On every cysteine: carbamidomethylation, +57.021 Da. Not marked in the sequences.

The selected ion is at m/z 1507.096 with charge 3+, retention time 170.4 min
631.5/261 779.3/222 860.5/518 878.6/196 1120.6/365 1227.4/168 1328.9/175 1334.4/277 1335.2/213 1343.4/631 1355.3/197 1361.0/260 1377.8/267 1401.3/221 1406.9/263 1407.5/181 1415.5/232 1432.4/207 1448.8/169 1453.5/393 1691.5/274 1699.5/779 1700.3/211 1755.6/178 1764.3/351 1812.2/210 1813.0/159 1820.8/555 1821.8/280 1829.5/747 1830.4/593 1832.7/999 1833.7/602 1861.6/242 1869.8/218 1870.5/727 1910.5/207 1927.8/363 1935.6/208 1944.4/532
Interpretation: LGEHNIDVLEGNEQFINAAK[Formyl]IITHPNFNGNTLDNDIM[Oxidation]LIK (speculative); alternatively LGEHNIDVLEGNEQFINAAKIIT[Formyl]HPNFNGNTLDNDIM[Oxidation]LIK (speculative); alternatively LGEHNIDVLEGNEQFINAAKIITHPNFNGNT[Formyl]LDNDIM[Oxidation]LIK (speculative)
The doubt is over which residue is modified.
Annotated peaks, assuming the first: 779.3 b7, 860.5 b8-H2O or y23-H2O^3, 878.6 b8, 1120.6 b10, 1334.4 b24-H2O^2 or b36^3, 1343.4 b24^2, 1407.5 y37^3, 1448.8 b26^2, 1691.5 y30-H2O^2, 1829.5 b33^2, 1944.4 b35^2

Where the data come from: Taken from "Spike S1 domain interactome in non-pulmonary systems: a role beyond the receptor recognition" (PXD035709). The sample originates from Homo sapiens. Digestion protease: trypsin. Precursors were fragmented using CID; instrument: LTQ. Fragments were measured at unit resolution, so match them within 0.5 m/z.